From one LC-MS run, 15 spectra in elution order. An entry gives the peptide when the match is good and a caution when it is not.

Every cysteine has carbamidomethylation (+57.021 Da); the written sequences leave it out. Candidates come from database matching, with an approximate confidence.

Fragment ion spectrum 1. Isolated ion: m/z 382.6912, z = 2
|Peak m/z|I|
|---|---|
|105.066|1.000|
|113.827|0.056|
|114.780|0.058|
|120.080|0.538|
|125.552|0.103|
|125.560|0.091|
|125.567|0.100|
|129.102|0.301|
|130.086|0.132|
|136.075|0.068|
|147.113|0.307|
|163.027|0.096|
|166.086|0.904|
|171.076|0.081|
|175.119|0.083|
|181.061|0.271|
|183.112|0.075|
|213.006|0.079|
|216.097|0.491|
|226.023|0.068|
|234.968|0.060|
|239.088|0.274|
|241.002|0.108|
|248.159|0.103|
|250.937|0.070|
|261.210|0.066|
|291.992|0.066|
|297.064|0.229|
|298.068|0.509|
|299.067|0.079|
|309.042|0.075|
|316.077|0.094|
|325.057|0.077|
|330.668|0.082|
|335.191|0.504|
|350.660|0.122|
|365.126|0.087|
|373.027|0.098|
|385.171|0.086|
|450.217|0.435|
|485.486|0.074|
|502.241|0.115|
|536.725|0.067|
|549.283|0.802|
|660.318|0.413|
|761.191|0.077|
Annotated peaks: y1 at 147.11; y2 at 248.16; y3 at 335.19; y4 at 450.22; y5 at 549.28; b2 at 216.10; y1-H2O at 129.10; y1-NH3 at 130.09; y6-NH3 at 660.32
Top candidate: SQVDSTK
Probability: 99%

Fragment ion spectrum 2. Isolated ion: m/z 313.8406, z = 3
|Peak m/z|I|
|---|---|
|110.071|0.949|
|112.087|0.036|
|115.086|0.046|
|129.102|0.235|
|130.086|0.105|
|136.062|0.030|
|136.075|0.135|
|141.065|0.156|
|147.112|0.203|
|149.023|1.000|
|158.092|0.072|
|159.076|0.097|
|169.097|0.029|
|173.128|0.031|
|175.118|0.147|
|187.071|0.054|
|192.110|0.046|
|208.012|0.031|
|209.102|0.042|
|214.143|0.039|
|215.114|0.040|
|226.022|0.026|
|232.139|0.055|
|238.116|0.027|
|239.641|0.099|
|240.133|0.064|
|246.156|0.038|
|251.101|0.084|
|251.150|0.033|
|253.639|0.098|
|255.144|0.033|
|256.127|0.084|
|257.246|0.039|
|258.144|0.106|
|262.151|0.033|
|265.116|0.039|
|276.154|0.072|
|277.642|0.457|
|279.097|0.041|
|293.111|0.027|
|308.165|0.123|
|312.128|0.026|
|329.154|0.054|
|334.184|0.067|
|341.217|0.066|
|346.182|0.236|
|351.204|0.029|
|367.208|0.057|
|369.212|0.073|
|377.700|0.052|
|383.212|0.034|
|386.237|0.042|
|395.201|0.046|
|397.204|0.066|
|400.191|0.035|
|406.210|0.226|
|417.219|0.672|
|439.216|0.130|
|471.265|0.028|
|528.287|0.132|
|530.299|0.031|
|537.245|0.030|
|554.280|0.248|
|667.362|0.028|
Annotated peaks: y1 at 175.12; y2 at 232.14; y3 at 346.18; y4 at 417.22; y5 at 554.28; y5^2 at 277.64; y6 at 667.36; y6^2 at 334.18; y7^2 at 377.70; y8^2 at 406.21; b4 at 386.24; b5^2 at 262.15; y1-NH3 at 158.09; y2-NH3 at 215.11; y3-NH3 at 329.15; y4-NH3 at 400.19; y8-H2O^2 at 397.20; b2-NH3 at 169.10; b3-H2O at 255.14; b3-NH3 at 256.13; b4-NH3 at 369.21; b5-NH3^2 at 253.64; parent-NH3^3 at 308.17; int HA at 209.10; int GSL-H2O at 240.13; int LH at 251.15; int GSL at 258.14; int GSLH at 395.20; Imm-H at 110.07; Imm-R-NH3 at 112.09
Top candidate: KGSLHANGR
Probability: 99%

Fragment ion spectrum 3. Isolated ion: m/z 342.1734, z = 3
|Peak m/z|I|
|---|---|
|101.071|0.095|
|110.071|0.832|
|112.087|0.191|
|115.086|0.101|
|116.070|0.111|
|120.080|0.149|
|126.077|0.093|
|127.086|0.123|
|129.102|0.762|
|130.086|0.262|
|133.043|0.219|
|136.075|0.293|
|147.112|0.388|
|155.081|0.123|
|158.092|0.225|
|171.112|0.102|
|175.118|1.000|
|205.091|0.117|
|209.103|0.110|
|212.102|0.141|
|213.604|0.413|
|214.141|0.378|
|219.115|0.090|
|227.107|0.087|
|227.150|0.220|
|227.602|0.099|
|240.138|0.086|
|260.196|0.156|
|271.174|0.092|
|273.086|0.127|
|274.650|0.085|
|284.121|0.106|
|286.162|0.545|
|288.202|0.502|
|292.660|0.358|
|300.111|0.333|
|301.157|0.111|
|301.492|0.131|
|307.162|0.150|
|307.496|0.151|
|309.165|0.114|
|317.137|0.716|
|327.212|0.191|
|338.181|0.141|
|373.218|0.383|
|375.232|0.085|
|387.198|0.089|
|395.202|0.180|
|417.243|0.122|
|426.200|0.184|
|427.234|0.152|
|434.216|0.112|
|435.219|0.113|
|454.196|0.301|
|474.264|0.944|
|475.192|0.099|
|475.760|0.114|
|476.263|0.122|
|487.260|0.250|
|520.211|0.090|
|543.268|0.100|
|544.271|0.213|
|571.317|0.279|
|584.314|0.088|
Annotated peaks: y1 at 175.12; y2 at 288.20; y3 at 417.24; y4 at 474.26; y5 at 571.32; y5^2 at 286.16; b2 at 317.14; b3 at 454.20; b3^2 at 227.60; y1-NH3 at 158.09; y2-NH3 at 271.17; b2-NH3 at 300.11; a1 at 133.04; a3 at 426.20; int PG-CO at 127.09; int PG at 155.08; int PGE at 284.12; Imm-H at 110.07; Imm-R-NH3 at 112.09
Top candidate: CRHPGELR
Probability: 99%

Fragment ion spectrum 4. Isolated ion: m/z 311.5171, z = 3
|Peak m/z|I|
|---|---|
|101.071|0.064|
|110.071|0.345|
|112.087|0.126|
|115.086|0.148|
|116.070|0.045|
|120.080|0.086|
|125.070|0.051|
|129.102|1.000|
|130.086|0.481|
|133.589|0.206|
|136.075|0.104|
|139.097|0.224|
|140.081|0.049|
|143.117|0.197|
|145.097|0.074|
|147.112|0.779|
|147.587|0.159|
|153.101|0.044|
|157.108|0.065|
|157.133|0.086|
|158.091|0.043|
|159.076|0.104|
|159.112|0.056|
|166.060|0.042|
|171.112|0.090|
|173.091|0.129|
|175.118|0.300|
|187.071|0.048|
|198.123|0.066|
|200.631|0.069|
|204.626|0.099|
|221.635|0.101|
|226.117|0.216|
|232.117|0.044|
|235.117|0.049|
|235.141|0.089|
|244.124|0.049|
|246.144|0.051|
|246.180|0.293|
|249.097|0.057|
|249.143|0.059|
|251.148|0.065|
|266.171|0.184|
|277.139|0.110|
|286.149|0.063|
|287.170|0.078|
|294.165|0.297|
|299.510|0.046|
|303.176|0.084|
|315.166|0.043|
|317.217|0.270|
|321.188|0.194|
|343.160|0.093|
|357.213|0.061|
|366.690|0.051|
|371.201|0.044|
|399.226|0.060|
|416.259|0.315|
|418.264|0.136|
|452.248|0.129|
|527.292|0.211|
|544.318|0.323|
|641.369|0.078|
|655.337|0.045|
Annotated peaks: nothing assigned
Top candidate: not identified

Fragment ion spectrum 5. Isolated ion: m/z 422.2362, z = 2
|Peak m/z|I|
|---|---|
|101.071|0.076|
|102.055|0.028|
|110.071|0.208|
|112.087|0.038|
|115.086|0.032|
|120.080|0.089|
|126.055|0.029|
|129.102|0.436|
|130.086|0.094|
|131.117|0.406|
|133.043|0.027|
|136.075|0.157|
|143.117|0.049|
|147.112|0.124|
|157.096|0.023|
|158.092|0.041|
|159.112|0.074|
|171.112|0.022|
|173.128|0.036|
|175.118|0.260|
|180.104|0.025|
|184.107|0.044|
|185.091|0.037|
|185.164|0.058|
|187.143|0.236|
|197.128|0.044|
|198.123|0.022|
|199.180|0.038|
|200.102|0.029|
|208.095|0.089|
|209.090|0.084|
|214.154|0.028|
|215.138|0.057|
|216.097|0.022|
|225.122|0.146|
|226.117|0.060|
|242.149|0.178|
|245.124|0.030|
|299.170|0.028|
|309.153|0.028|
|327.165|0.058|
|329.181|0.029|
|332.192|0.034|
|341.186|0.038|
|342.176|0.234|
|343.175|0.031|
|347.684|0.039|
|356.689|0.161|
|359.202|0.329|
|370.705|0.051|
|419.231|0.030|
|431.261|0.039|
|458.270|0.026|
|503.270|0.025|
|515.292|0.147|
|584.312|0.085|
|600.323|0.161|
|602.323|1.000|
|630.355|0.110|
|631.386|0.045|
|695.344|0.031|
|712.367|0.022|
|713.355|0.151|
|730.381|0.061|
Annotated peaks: y1 at 175.12; y5 at 602.32; y6 at 730.38; b2 at 242.15; b3 at 299.17; y1-NH3 at 158.09; y5-H2O at 584.31; y6-H2O at 712.37; y6-NH3 at 713.36; y6-H2O^2 at 356.69; b2-NH3 at 225.12; a2 at 214.15; Imm-Q at 101.07; Imm-E at 102.06; Imm-R-NH3 at 112.09
Top candidate: IQGLEQR
Probability: 60%

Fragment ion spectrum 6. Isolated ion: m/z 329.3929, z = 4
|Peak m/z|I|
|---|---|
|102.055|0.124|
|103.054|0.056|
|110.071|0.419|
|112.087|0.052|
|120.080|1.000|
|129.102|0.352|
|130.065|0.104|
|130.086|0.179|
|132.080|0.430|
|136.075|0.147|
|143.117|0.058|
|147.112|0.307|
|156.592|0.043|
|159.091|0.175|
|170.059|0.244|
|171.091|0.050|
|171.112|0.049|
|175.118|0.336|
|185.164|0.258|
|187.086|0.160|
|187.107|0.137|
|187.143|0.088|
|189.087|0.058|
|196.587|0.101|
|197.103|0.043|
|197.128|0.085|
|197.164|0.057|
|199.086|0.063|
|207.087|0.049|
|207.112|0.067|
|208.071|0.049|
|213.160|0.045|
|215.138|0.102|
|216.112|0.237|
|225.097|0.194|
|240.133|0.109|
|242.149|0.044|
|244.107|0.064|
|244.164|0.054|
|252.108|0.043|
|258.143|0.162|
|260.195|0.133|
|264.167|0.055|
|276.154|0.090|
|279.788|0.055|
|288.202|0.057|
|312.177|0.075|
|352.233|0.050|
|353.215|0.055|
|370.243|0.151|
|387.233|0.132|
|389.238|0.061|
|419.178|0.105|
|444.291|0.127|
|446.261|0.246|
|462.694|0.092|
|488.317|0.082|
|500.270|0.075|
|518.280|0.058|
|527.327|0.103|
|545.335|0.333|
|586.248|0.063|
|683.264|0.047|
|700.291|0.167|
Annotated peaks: y1 at 175.12; y2 at 312.18; y2^2 at 156.59; y4 at 586.25; y5 at 700.29; y6^2 at 419.18; y6^3 at 279.79; y7^2 at 462.69; b2 at 244.11; y5-NH3 at 683.26; a2 at 216.11; Imm-H at 110.07; Imm-R-NH3 at 112.09; Imm-F at 120.08; Imm-W at 159.09
Top candidate: GWFSHNCNHR
Probability: 99%

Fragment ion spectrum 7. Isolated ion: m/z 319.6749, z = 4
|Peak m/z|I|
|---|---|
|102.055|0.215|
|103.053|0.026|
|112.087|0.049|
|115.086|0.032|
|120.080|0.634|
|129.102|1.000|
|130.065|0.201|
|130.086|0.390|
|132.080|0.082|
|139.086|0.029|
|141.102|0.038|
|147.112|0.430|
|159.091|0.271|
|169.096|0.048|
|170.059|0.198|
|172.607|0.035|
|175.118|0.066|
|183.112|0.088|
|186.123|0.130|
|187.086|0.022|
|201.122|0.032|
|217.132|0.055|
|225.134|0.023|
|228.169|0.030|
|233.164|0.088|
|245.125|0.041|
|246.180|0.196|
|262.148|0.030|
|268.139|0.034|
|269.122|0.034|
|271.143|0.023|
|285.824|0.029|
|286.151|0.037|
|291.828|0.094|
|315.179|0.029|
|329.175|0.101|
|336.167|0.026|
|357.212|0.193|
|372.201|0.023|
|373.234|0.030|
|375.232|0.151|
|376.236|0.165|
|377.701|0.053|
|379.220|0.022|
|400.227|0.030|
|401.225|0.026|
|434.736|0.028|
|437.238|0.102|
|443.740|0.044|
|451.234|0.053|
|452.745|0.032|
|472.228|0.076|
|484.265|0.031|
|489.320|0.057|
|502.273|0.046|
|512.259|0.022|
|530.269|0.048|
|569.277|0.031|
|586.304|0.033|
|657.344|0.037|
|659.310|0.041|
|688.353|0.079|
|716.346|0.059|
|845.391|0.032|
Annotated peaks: y1 at 147.11; y2 at 246.18; y7^2 at 452.75; b2 at 186.12; b3 at 372.20; b5 at 657.34; b5^2 at 329.18; b6^2 at 377.70; b7^2 at 451.23; y1-H2O at 129.10; y1-NH3 at 130.09; y2-H2O at 228.17; y3-H2O at 357.21; y6-H2O^2 at 379.22; y7-H2O^2 at 443.74; b2-NH3 at 169.10; int PF-CO at 217.13; int PF at 245.13; int ER-H2O at 268.14; int ER at 286.15; int KW at 315.18; int RPF at 401.23; int WER at 472.23; int ERPF at 530.27; int WERP at 569.28; Imm-E at 102.06; Imm-R-NH3 at 112.09; Imm-F at 120.08; Imm-W at 159.09
Top candidate: GKWERPFEVK
Probability: 99%

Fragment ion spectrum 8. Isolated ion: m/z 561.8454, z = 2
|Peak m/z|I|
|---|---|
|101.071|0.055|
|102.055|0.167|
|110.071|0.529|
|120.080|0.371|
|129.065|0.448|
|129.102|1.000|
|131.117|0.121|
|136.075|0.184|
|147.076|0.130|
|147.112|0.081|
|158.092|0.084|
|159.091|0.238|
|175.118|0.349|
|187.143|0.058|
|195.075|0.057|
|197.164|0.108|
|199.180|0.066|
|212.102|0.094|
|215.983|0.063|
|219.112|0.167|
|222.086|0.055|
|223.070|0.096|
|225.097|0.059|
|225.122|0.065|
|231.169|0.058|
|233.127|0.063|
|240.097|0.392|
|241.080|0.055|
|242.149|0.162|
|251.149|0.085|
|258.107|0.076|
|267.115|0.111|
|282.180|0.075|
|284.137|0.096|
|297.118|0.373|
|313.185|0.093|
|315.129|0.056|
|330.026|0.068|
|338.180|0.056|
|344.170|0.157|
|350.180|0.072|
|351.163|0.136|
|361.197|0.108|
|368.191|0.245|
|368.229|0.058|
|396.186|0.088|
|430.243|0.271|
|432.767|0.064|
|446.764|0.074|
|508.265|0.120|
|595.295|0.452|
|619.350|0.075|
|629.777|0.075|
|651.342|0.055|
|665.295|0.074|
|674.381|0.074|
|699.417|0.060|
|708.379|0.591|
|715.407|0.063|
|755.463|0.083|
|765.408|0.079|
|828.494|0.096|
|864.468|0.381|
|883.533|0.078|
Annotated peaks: y2 at 231.17; y3 at 368.23; b7 at 755.46; b8^2 at 446.76; Imm-E at 102.06; Imm-H at 110.07
Top candidate: KLLEALSHLV
Probability: 60%
Likely co-fragmented peptide: EQGVLSFWR (2+, m/z 561.29): y1 at 175.12; b2 at 258.11; b3 at 315.13; y2 at 361.20; y3 at 508.27; y4 at 595.30; y5 at 708.38; y7 at 864.47

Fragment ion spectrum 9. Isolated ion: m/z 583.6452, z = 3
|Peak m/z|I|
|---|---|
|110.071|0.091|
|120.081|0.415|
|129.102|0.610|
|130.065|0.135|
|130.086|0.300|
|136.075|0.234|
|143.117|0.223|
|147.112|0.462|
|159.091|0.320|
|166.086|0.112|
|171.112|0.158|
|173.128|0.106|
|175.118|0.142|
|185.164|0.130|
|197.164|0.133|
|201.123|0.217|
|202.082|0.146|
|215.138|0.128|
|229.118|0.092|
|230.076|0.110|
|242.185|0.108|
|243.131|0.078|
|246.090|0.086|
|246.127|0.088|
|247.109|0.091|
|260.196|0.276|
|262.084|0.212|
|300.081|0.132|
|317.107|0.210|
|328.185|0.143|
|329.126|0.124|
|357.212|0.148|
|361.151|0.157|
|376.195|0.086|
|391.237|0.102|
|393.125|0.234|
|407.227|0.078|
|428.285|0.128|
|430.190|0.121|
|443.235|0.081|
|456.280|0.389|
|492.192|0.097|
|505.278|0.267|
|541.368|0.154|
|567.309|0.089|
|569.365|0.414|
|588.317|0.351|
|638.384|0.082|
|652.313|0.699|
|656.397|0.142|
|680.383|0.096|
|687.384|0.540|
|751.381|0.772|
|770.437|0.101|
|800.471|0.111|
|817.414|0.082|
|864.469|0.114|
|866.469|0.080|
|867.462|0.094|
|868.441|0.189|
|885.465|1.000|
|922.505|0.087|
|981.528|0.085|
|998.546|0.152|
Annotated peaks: y1 at 147.11; y2 at 260.20; y3 at 391.24; y4 at 505.28; y5 at 652.31; y6 at 751.38; y6^2 at 376.20; y7 at 864.47; b2 at 242.19; b3 at 357.21; b4 at 456.28; b5 at 569.37; b6 at 656.40; b7 at 770.44; b8 at 885.47; b8^2 at 443.24; b9 at 998.55; y1-H2O at 129.10; y1-NH3 at 130.09; y5-CH4SO at 588.32; y6-CH4SO at 687.38; y7-CH4SO at 800.47; b6-H2O at 638.38; b8-H2O at 867.46; b8-NH3 at 868.44; b9-NH3 at 981.53; a4 at 428.29; a5 at 541.37; int LS-CO at 173.13; int LS at 201.12; int SN at 202.08; int LD at 229.12; int ND at 230.08; int NM at 246.09; int VM[+15.9949] at 247.11; int M[+15.9949]N at 262.08; int SND at 317.11; int LDV at 328.19; int VM[+15.9949]N at 361.15; int M[+15.9949]NM at 393.13; int LSND at 430.19; int VM[+15.9949]NM at 492.19
Top candidate: KLDVLSNDLVM[+15.9949]NMLK
Probability: 98%

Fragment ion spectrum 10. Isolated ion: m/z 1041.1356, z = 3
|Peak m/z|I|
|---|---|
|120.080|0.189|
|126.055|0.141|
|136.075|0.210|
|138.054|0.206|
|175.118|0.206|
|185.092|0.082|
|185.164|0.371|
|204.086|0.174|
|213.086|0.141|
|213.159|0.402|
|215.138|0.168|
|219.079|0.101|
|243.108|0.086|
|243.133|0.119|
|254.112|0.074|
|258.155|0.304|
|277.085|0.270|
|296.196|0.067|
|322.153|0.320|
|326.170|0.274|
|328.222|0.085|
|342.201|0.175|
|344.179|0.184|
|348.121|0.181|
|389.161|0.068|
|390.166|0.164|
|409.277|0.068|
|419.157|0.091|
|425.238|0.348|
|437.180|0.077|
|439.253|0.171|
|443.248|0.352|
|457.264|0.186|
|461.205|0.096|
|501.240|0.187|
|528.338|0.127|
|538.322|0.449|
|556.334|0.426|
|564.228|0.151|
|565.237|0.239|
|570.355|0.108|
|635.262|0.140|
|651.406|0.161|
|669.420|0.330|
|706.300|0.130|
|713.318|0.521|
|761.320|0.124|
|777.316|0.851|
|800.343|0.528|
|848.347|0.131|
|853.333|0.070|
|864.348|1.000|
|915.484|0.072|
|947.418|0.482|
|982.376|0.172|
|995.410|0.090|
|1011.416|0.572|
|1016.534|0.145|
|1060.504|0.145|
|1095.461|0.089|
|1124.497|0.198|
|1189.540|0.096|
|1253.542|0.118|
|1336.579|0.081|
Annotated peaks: y1 at 175.12; y2 at 322.15; y3 at 437.18; y4 at 565.24; y6 at 777.32; y6^2 at 389.16; y7 at 864.35; y8 at 1011.42; y9 at 1124.50; y10 at 1253.54; b2 at 213.16; b3 at 342.20; b4 at 443.25; b5 at 556.33; b6 at 669.42; b8 at 915.48; b9 at 1016.53; y2-CH4SO at 258.16; y4-CH4SO at 501.24; y6-CH4SO at 713.32; y8-CH4SO at 947.42; y9-CH4SO at 1060.50; y10-CH4SO at 1189.54; y11-CH4SO at 1336.58; b4-H2O at 425.24; b5-H2O at 538.32; b6-H2O at 651.41; a2 at 185.16; a5 at 528.34; int PS at 185.09; int PD at 213.09; int TL at 215.14; int AM[+15.9949] at 219.08; int IE at 243.13; int M[+15.9949]E at 277.09; int IET-H2O at 326.17; int TLL at 328.22; int IET at 344.18; int MDT at 348.12; int M[+15.9949]EL at 390.17; int EAAM[+15.9949] at 419.16; int IETL at 457.26; int LMDT at 461.21; int PSSYE at 564.23; int PSSYEA at 635.26; Imm-F at 120.08; Imm-Y at 136.08
Top candidate: VIETLLMDTPSSYEAAM[+15.9949]ELFSPDQDM[+15.9949]R
Probability: 99%

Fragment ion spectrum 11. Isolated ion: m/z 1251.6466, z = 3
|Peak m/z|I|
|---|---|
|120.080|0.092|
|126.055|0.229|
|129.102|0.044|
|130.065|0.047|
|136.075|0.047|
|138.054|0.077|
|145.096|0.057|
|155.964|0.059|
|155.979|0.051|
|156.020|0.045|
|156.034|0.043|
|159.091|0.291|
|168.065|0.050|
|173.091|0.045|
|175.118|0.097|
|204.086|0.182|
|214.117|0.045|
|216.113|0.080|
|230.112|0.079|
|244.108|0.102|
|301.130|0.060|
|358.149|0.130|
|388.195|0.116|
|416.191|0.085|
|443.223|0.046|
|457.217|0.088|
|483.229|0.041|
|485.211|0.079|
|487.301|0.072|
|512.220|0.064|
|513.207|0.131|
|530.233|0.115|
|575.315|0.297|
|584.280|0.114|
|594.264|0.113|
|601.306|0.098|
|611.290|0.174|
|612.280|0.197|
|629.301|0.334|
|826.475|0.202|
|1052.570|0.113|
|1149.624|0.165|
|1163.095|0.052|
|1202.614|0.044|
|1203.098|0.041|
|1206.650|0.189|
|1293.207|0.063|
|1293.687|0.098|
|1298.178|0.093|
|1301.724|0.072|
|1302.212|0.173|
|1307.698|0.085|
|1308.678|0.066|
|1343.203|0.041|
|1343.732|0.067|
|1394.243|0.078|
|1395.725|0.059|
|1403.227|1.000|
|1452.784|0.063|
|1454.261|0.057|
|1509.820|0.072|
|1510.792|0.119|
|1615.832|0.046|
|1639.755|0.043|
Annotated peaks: nothing assigned
Top candidate: no peptide assigned

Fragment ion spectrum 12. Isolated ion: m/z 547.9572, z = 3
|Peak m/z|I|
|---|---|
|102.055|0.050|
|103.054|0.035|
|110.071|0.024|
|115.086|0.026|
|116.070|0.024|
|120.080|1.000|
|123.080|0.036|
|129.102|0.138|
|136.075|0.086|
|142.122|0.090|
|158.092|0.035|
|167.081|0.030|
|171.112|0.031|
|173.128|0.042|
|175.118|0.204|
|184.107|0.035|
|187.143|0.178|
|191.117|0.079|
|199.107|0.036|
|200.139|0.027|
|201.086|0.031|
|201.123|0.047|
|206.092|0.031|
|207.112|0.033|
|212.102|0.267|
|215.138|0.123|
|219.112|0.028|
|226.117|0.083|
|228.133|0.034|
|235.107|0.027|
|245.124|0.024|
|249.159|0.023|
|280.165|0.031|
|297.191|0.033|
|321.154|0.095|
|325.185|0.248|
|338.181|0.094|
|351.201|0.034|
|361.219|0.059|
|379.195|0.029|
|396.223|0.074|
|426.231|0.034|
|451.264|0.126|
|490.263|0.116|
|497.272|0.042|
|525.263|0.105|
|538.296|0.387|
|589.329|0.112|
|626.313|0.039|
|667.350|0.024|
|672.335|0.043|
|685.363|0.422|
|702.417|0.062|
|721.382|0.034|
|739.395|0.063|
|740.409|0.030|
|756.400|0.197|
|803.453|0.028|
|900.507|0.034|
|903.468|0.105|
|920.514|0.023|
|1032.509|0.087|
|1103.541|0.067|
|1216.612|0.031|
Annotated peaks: y1 at 175.12; y2 at 338.18; y3 at 451.26; y4 at 538.30; y5 at 685.36; y6 at 756.40; y7 at 903.47; y8 at 1032.51; y9 at 1103.54; b2 at 215.14; b4 at 426.23; b7 at 739.40; y1-NH3 at 158.09; y2-NH3 at 321.15; y5-H2O at 667.35; b7-H2O at 721.38; a2 at 187.14; int TP-CO at 171.11; int SL-CO at 173.13; int PN-CO at 184.11; int FA-CO at 191.12; int TP at 199.11; int NL-CO at 200.14; int AE at 201.09; int SL at 201.12; int FS-CO at 207.11; int PN at 212.10; int FA at 219.11; int NL at 228.13; int FS at 235.11; int PNL at 325.19; int PNLA at 396.22; int PNLAE at 525.26; int PNLAEF at 672.34; Imm-E at 102.06; Imm-F at 120.08; Imm-Y at 136.08
Top candidate: ITPNLAEFAFSLYR
Probability: 99%

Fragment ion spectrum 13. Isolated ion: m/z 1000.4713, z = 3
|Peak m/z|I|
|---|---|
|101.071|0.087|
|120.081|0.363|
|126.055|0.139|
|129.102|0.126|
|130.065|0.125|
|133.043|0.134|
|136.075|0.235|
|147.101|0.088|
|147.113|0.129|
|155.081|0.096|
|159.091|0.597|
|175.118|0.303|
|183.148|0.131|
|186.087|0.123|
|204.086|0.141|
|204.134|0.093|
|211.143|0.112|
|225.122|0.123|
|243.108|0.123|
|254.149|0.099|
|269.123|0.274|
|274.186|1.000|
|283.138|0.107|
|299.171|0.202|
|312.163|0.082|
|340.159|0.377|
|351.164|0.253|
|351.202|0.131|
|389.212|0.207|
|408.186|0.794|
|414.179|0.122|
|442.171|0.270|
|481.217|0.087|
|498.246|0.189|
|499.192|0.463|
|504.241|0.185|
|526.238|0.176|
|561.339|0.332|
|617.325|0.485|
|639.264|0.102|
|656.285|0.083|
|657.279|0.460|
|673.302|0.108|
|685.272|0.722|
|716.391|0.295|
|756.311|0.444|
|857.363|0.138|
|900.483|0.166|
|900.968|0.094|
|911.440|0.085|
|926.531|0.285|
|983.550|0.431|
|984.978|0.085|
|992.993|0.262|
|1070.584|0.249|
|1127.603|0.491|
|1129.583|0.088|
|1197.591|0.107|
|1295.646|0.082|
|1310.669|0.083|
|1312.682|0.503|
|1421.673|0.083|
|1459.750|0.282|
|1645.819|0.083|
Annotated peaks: y1 at 175.12; y2 at 274.19; y3 at 389.21; y4 at 504.24; y5 at 617.33; y6 at 716.39; y8 at 926.53; y9 at 983.55; y10 at 1070.58; y11 at 1127.60; y13 at 1312.68; y14 at 1459.75; y17^2 at 900.97; b2 at 225.12; b4 at 442.17; b5 at 499.19; b6 at 685.27; b7 at 756.31; y13-NH3 at 1295.65; a3 at 254.15; a4 at 414.18; a6 at 657.28; int PG at 155.08; int PI-CO at 183.15; int NA at 186.09; int PI at 211.14; int GNA at 243.11; int PGN at 269.12; int APGN at 340.16; Imm-Q at 101.07; Imm-F at 120.08; Imm-C(cam) at 133.04; Imm-W at 159.09
Top candidate: [-17.0265]-QLGCGWAMSAPGNARFGQGSGPIVLDDVR
Probability: 99%

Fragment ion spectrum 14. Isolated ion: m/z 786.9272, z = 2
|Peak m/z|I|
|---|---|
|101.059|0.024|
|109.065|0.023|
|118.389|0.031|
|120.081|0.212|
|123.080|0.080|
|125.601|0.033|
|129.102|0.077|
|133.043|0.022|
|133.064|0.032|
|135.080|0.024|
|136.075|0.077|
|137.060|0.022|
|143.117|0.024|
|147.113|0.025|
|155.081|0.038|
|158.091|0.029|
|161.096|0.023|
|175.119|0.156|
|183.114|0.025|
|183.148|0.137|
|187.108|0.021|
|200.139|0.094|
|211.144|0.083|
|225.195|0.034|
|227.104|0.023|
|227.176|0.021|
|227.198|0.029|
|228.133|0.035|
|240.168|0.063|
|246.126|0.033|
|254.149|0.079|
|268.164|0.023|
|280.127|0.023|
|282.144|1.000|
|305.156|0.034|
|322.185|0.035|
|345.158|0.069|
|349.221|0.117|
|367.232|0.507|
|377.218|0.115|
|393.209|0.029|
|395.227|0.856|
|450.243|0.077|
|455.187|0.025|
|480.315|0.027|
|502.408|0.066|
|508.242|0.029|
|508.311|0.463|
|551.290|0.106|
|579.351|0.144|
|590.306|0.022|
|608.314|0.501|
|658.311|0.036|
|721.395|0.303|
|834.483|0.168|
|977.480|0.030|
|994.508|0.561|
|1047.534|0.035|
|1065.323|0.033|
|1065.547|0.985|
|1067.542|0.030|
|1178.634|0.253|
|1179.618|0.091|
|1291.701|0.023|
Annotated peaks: y1 at 175.12; y9 at 994.51; y10 at 1065.55; y12 at 1291.70; b3 at 282.14; b4 at 395.23; b5 at 508.31; b6 at 579.35; b12 at 1178.63; y1-NH3 at 158.09; y9-NH3 at 977.48; y10-H2O at 1047.53; b4-H2O at 377.22; a2 at 155.08; a3 at 254.15; a4 at 367.23; a5 at 480.32; int IL at 227.18; Imm-Y at 136.08
Top candidate: [-17.0265]-QAVILASGLDARGYR
Probability: 90%

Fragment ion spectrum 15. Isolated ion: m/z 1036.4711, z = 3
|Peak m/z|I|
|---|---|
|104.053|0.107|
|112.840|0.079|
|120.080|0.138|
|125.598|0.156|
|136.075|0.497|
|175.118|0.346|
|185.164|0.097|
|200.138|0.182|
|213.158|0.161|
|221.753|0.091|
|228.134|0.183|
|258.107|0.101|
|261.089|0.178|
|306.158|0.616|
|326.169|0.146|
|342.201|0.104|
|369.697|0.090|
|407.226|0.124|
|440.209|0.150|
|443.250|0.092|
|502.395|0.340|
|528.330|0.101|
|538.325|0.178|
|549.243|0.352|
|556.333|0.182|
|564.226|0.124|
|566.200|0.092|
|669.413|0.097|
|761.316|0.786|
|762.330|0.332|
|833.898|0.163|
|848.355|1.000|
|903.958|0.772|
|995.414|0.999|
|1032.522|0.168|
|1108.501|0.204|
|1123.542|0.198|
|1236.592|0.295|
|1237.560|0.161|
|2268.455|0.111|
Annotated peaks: nothing assigned
Top candidate: no confident match

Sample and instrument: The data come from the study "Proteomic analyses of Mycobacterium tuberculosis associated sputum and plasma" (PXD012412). Species in the dataset: Mycobacterium tuberculosis and Homo sapiens. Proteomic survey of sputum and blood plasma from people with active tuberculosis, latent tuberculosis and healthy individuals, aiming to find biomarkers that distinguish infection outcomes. The sample: extract: FASP tryptic digest. Digestion of the proteins employed trypsin. Instrument and fragmentation method: Q Exactive, HCD.